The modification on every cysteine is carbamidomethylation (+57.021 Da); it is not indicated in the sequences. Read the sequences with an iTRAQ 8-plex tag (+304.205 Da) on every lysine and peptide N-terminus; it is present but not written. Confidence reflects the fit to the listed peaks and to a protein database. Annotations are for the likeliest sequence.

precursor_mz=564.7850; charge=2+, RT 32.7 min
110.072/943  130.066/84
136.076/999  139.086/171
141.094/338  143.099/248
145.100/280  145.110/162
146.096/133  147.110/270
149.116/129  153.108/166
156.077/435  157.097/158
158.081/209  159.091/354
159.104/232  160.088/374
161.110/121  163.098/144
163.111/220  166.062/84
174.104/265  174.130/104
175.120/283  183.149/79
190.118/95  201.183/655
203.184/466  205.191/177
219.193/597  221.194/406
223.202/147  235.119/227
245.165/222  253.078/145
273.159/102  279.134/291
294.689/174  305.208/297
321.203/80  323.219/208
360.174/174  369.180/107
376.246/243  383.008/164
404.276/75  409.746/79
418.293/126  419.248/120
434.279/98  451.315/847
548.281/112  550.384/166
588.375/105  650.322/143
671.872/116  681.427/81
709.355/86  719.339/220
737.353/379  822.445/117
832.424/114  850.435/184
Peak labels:
mz,ion
279.13,y2 +YP
376.25,b1 +A
650.32,b3 +CN
737.35,b4 +S
850.44,b5 +I
719.34,b4-H2O
832.42,b5-H2O
709.36,a4
822.45,a5
136.08,Imm-Y
Call: ACNSIYP
Match probability: 0.30
Neutral mass: 1127.555 Da

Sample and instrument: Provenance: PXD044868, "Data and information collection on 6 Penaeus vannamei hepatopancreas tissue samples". Source organism: Penaeus vannamei. Conditions of this sample: material: hepatopancreas; treatment: white spot syndrome virus infection; time: 12 h post infection. Enzyme used for proteolysis: trypsin. Tandem mass spectra were obtained on Q Exactive HF.